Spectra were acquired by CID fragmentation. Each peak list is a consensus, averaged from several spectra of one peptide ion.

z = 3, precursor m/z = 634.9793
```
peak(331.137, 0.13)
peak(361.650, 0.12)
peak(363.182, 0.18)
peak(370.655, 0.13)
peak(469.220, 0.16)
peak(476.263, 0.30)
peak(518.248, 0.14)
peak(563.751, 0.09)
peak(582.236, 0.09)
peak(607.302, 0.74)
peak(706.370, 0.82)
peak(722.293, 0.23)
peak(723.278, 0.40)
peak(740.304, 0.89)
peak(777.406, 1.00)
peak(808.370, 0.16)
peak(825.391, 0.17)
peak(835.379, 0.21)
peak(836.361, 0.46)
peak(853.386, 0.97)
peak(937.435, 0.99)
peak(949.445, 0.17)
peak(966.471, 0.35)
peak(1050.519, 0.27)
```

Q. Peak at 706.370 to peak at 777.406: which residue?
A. The distance between the peaks is 71.036, which fits the residue mass of alanine (A), 71.037.

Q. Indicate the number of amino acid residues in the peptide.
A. Its length is 17 residues.

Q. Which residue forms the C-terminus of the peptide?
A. Lysine, i.e. K.

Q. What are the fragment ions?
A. 363.182 -> y3+ +DTK | 476.263 -> y4+ +L | 607.302 -> y5+ +M | 706.370 -> y6+ +V | 777.406 -> y7+ +A | 937.435 -> y8+ +C(+57.02) | 469.220 -> y8++ | 1050.519 -> y9+ +L | 331.137 -> b3+ +QAM | 582.236 -> b5+ +HN | 740.304 -> b7+ +TG | 370.655 -> b7++ | 853.386 -> b8+ +I | 966.471 -> b9+ +L | 563.751 -> b10++ +C(+57.02) | 722.293 -> b7-H2O+ | 723.278 -> b7-NH3+ | 361.650 -> b7-H2O++ | 835.379 -> b8-H2O+ | 836.361 -> b8-NH3+ | 949.445 -> b9-NH3+ | 825.391 -> a8+

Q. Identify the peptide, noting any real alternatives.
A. QAMHNTGILC(+57.02)AVMLDTK, 0.99

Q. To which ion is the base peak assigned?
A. The peak at m/z 777.406 is assigned to y7+, which represents the last 7 residues (AVMLDTK), charge 1+.

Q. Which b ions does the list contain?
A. b3, b5, b7, b8, b9 and b10.

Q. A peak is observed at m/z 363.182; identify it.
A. At m/z 363.182: y3+, corresponding to the last 3 residues (DTK), charge 1+.

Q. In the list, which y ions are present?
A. y3, y4, y5, y6, y7, y8 and y9.